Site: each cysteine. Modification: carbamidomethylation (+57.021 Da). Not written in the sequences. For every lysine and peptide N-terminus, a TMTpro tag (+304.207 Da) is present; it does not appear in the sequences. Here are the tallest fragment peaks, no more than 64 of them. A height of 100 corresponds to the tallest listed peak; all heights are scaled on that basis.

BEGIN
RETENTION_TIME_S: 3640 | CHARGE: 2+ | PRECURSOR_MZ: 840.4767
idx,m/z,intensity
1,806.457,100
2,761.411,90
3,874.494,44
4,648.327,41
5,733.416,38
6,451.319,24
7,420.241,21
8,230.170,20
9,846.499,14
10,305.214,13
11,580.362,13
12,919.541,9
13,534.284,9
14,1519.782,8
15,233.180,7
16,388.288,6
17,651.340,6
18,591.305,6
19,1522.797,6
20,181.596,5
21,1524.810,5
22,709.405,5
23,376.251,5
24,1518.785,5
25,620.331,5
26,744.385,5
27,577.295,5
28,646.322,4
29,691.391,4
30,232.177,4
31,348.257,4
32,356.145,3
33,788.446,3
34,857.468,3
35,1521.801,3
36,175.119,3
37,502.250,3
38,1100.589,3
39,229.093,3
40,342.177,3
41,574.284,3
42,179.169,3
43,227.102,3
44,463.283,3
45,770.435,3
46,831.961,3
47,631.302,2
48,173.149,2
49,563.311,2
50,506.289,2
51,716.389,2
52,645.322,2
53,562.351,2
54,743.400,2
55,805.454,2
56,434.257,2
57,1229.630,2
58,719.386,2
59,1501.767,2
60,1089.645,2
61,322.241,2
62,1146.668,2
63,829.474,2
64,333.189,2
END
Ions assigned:
227.102  internal PE
229.093  internal NGG
305.214  whole tag
342.177  internal NGGL
356.145  internal PEE
420.241  b1
451.319  y1
506.289  a2
534.284  b2
562.351  y2-H2O
563.311  a3
574.284  b3-NH3
580.362  y2
591.305  b3
620.331  a4
631.302  b4-NH3
648.327  b4
691.391  y3-H2O
709.405  y3
733.416  a5
743.400  b5-H2O
744.385  b5-NH3
761.411  b5
788.446  y4-H2O
806.457  y4
831.961  precursor-NH3^2
846.499  a6
857.468  b6-NH3
874.494  b6
919.541  y5
1089.645  y7
1100.589  b8
1146.668  y8
1229.630  b9
Ranking:
1) DNGGLIPEEK, 99%
Mods: only the fixed ones
Chemical formula: C61[13C]14H124N14[15N]4O24
Order not shown by the fragments: none

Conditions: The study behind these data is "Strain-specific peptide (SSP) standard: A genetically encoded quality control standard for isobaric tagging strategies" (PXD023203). The material is from Mus musculus. Sample conditions: material: liver; mixed channels: liver from 8 mouse strains (129S1/SvImJ, A/J, C57BL/6J, CAST/EiJ, NOD/ShiLtJ, NZO/HlLtJ, PWK/PhJ, WSB/EiJ). Proteolysis was carried out with trypsin. These are HCD spectra acquired on Orbitrap Eclipse.